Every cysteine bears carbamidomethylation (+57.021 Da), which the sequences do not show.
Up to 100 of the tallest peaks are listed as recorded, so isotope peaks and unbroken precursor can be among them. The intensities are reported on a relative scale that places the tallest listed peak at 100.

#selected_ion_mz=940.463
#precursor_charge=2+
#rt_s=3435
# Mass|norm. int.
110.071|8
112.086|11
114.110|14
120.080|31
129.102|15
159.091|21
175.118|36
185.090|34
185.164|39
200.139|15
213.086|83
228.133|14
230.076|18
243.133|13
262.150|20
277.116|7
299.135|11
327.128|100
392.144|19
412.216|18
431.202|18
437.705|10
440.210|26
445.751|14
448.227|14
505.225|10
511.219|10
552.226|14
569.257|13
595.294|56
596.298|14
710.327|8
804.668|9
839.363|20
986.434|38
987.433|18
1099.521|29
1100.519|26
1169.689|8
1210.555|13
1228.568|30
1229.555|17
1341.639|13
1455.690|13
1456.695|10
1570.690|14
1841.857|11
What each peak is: 112.086 is imm. R-NH3; 120.080 is imm. F; 159.091 is imm. W; 175.118 is y1; 185.090 is PD-CO internal; 185.164 is a2; 200.139 is NL-CO internal; 213.086 is PD internal; 228.133 is NL internal; 230.076 is DN internal; 243.133 is LE internal; 262.150 is y2; 277.116 is FE internal; 327.128 is PDN internal; 392.144 is FED internal; 431.202 is y3-NH3; 440.210 is LPDN internal; 448.227 is y3; 505.225 is LFED internal; 569.257 is PDNLE internal; 595.294 is y4; 596.298 is y4 iso1; 710.327 is y5; 839.363 is y6; 986.434 is y7; 987.433 is y7 iso1; 1099.521 is y8; 1100.519 is y8 iso1; 1210.555 is y9-H2O; 1228.568 is y9; 1341.639 is y10; 1455.690 is y11; 1456.695 is y11 iso1; 1570.690 is y12
Best match: VLPDNLELFEDFWSR
Match confidence: 0.99
Formula: C88H126N20O26 | Monoisotopic mass: 1878.9152 Da | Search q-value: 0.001 | Observed mass: 1878.911 Da | Residues whose order the peaks leave open: V1-P3

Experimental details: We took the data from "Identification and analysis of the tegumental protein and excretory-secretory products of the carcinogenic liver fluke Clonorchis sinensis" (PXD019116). Organisms in this study: Rattus norvegicus and Clonorchis sinensis. Recorded for this sample: time: adult stage. Protein digestion was performed with trypsin. Instrument: LTQ Orbitrap Elite.